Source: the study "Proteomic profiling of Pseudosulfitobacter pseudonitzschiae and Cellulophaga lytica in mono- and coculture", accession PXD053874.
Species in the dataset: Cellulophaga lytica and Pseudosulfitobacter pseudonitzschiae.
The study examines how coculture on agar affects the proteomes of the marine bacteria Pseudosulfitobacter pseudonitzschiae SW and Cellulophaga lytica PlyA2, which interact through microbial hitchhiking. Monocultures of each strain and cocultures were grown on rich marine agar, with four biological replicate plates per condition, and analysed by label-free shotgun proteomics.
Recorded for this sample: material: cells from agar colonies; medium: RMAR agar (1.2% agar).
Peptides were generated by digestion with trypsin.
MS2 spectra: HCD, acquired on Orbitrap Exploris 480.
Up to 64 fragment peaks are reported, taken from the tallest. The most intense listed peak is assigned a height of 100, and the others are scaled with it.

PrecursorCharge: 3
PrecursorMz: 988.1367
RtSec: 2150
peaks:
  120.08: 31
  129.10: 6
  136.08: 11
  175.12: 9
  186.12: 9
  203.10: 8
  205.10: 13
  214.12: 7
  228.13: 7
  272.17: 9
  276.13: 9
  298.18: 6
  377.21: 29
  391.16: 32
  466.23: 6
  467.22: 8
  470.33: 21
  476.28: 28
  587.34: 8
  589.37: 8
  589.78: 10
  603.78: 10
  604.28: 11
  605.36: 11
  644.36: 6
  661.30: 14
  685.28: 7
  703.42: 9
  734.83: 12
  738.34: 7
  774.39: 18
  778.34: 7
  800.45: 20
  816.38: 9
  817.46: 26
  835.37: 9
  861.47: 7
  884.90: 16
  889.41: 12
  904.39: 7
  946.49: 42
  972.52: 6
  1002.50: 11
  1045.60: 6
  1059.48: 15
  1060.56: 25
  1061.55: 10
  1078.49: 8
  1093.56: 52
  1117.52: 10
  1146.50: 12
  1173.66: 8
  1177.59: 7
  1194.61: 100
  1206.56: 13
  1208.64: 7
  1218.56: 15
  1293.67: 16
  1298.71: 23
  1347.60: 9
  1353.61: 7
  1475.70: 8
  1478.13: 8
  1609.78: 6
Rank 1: FGADPNKTNNFFDSNVTFENNIVTTR, 0.99
Mods: none
Elemental formula: C130H192N36O44
Calculated mass: 2961.3893 Da
Error: -0.4 ppm
Intensity explained: 60%
Species: Cellulophaga lytica
Observed mass: 2961.388 Da
Order taken from the database: F1-G2, P5-N10
Assigned peaks: 120.08 (immonium F), 175.12 (y1), 186.12 (internal NV-CO), 203.10 (internal TT), 205.10 (b2), 214.12 (internal NV), 228.13 (internal NI), 276.13 (b3), 377.21 (y3), 391.16 (b4), 476.28 (y4), 589.37 (y5), 603.78 (b11++), 604.28 (b11++ isotope), 703.42 (y6), 734.83 (b13++), 778.34 (b14++), 817.46 (y7), 835.37 (b15++), 884.90 (b16++), 946.49 (y8), 1059.48 (b10), 1093.56 (y9), 1177.59 (y10-NH3), 1194.61 (y10), 1206.56 (b11), 1293.67 (y11), 1353.61 (b12), 1609.78 (y14)